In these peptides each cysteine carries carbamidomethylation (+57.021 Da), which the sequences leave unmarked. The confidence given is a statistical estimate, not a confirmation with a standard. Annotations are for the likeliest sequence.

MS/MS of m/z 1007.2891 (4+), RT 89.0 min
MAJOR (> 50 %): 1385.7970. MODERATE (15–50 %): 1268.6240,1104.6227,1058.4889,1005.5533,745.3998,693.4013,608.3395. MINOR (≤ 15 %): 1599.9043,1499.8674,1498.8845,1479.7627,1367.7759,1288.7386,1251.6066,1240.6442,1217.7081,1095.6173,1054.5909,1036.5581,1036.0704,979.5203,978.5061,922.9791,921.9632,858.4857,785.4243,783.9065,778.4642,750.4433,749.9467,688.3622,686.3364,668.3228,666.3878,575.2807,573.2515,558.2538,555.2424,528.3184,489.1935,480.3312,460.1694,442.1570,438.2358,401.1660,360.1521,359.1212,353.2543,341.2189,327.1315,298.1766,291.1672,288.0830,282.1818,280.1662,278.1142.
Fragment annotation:
- y3 +GSK, 291.17
- y4 +F, 438.24
- y6 +GL, 608.34
- y7 +H, 745.40
- y8 +L, 858.49
- y9 +F, 1005.55
- y10 +V, 1104.62
- y11 +I, 1217.71
- y12 +A, 1288.74
- y13 +P, 1385.80
- y13²⁺, 693.40
- y14 +L, 1498.88
- y14²⁺, 749.95
- y19²⁺, 979.52
- y20²⁺ +L, 1036.07
- b4, 360.15
- b5 +E, 489.19
- b10, 1058.49
- b12 +PL, 1268.62
- b17²⁺, 921.96
- b18²⁺ +L, 978.51
- y13-H2O, 1367.78
- b12-NH3, 1251.61
- int(YN), 278.11
- int(PLS-H2O), 280.17
- int(LPA), 282.18
- int(DGD), 288.08
- int(PLS), 298.18
- int(NLL), 341.22
- int(DGDA), 359.12
- int(LDGD), 401.17
- int(LRPL), 480.33
- int(PAIVF), 528.32
- int(PLSYN), 575.28
Matches: {"SSGQENADLRPLPLSYNLLDGDATLPAIVFLHGLFGSK": "99%"}
PTMs: none; Monoisotopic mass: 4025.0898 Da; Mass error: +9.3 ppm; Intensity explained: 76%; Cleavages seen: 18 of 37; Source protein: sn-1-specific diacylglycerol lipase ABHD11 (Abhd11, Q8K4F5); Location: 34-71; Protein's organism: Mus musculus

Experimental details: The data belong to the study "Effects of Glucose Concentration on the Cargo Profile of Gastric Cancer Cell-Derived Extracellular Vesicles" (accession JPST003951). The sample under study is from Mus musculus. Sample details: strain: GAN-KP gastric cancer cells; material: extracellular vesicles from conditioned medium. Protein digestion was performed with trypsin. Instrument for these spectra: Q Exactive.